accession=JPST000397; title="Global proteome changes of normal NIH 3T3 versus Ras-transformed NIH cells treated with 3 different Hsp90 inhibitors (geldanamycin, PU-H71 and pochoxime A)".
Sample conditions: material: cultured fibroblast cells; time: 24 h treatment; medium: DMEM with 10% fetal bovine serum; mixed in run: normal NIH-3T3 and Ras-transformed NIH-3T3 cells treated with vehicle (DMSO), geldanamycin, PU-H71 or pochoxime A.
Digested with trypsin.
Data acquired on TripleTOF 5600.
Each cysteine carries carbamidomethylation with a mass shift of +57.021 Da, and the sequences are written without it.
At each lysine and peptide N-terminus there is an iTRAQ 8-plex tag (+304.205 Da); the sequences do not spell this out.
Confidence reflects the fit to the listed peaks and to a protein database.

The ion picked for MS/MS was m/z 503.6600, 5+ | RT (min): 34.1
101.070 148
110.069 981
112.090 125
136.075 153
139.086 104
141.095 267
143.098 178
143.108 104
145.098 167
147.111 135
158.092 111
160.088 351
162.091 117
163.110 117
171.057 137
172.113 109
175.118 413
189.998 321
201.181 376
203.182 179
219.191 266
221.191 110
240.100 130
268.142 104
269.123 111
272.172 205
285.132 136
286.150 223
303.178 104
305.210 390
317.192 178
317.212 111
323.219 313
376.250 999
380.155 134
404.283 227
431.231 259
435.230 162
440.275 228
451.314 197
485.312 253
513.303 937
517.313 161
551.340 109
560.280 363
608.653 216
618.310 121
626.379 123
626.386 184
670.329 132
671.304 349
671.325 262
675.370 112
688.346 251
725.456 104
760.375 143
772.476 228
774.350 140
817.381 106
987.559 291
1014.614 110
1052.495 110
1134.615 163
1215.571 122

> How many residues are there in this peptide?
Residues: 19.

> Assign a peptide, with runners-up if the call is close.
AHIVFDFHQAADGIQEQQR (prob. 99%)

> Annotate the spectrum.
imm(Q) = 101.070; imm(H) = 110.069; y1-NH3 = 158.092; y1 = 175.118; int FH = 285.132; y2-NH3 = 286.150; y2 = 303.178; cleaved tag = 305.210; b1 = 376.250; y3 = 431.231; a2 = 485.312; b2 = 513.303; y4 = 560.280; b3 = 626.386; y5-H2O = 670.329; y5-NH3 = 671.304; y5 = 688.346; b4 = 725.456; b6 = 987.559; b7 = 1134.615

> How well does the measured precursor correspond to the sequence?
We calculate m/z 503.6616, so the error is -3.3 ppm.

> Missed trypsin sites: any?
Zero missed sites.

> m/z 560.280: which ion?
m/z 560.280, ion y4, the last 4 residues (EQQR), charge 1+.